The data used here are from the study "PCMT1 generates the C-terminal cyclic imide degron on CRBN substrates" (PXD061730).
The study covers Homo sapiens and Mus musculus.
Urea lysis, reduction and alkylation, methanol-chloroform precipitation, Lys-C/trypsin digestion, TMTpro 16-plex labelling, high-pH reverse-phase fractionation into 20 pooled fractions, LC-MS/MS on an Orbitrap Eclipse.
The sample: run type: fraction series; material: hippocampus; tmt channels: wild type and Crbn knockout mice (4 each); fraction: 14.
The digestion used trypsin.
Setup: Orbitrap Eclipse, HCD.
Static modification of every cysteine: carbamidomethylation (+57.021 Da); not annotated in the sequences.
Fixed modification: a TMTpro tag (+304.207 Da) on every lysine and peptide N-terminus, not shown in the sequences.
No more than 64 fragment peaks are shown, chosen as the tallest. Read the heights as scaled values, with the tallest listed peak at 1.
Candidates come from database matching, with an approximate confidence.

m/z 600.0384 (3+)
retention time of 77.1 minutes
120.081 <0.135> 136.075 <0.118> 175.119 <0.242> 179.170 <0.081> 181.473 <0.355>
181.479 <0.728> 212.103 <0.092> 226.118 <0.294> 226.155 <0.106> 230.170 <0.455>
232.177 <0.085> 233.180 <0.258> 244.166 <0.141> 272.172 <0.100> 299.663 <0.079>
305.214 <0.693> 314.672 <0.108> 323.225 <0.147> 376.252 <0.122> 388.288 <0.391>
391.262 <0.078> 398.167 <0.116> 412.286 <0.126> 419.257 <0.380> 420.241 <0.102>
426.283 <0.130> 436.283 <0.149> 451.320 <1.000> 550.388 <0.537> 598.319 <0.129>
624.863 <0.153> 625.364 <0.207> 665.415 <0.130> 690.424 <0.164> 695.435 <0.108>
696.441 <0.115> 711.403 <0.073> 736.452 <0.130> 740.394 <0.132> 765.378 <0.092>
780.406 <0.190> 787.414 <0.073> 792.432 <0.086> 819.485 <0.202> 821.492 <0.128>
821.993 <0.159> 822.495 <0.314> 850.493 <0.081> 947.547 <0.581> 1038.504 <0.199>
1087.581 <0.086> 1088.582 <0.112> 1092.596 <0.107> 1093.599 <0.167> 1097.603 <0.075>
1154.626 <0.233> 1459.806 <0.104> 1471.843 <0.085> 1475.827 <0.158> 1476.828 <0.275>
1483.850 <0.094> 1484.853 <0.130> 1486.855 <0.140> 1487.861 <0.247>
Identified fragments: 305.214 = tag ion; 391.262 = a_1; 398.167 = int PNAD; 419.257 = b_1; 426.283 = b_2++; 451.320 = y_1; 550.388 = y_2; 624.863 = b_6++; 625.364 = b_6++ isotope; 665.415 = y_3; 690.424 = y_7++; 736.452 = y_4; 850.493 = y_5; 947.547 = y_6
Ranking:
1. NKPNADVK, 99%
Mods: only the fixed ones; Molecular formula: C61[13C]21H139N15[15N]6O22; Cleavages seen: 7 of 7; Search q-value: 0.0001; Stretches of unproven order: none